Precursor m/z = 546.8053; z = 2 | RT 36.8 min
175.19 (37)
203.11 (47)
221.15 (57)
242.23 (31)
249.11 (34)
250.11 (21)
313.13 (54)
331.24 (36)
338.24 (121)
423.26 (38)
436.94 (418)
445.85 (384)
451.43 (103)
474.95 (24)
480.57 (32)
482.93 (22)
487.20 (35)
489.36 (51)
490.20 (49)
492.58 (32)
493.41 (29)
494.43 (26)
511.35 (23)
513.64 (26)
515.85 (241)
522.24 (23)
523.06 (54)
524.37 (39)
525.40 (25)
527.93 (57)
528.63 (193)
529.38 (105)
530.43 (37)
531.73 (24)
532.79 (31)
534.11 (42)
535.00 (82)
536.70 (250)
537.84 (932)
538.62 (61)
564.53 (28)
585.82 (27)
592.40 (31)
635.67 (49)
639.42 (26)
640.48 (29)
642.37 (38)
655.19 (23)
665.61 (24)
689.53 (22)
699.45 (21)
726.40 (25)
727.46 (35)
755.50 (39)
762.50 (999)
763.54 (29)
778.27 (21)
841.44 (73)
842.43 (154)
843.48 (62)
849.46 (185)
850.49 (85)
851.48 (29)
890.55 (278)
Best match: TTQPTLLYR (confidence 99%)
PTMs: none
Theoretical neutral mass: 1091.5975 Da
Matched intensity: 57%
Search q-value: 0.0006
Precursor neutral mass: 1091.596 Da
Fragment ions: y2 at 338.24 | y3 at 451.43 | y6 at 762.50 | y7 at 890.55 | y7(2+) at 445.85 | b2 at 203.11 | b3 at 331.24 | b6 at 642.37 | b7 at 755.50 | y7-H2O(2+) at 436.94 | b3-H2O at 313.13 | b5-H2O at 511.35 | a7 at 727.46 | precursor-H2O(2+) at 537.84 | y6 M+1 at 763.54

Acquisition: Material from Magallana gigas was analysed. Sample conditions: material: gill mitochondria. Digestion enzyme: trypsin. MS/MS fragmentation: CID. The fragment scans are low resolution (about ±0.5 m/z).